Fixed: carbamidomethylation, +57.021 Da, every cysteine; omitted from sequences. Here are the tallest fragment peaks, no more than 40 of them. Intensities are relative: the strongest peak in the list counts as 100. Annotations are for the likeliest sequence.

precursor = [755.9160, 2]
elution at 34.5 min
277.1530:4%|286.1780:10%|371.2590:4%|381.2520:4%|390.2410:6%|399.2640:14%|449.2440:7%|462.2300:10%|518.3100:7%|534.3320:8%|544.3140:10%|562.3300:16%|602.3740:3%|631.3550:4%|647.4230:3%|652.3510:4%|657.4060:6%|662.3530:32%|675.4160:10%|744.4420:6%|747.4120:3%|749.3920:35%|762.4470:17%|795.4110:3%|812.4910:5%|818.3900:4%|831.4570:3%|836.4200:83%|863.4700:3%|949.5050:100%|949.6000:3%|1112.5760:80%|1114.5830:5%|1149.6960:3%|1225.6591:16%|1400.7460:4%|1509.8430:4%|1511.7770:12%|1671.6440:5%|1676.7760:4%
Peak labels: 462.2300: y4 | 662.3530: y6 | 749.3920: y7 | 836.4200: y8 | 949.5050: y9 | 1112.5760: y10 | 1225.6591: y11 | 286.1780: b3 | 399.2640: b4 | 562.3300: b5 | 675.4160: b6 | 762.4470: b7 | 381.2520: b4-H2O | 544.3140: b5-H2O | 657.4060: b6-H2O | 744.4420: b7-H2O | 534.3320: a5 | 647.4230: a6 | 747.4120: precursor-NH3 2+ | 390.2410: int LLY
Proposed peptides:
- TALLYLSSSLGTER [0.99]
Precursor mass error: +9.0 ppm
Share of listed intensity explained: 84%
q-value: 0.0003
Stretches of unproven order: T1-L3, S9-L10, G11-R14

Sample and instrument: Taxonomy: Mus musculus. Cleaved with trypsin. Instrument of acquisition: timsTOF Pro.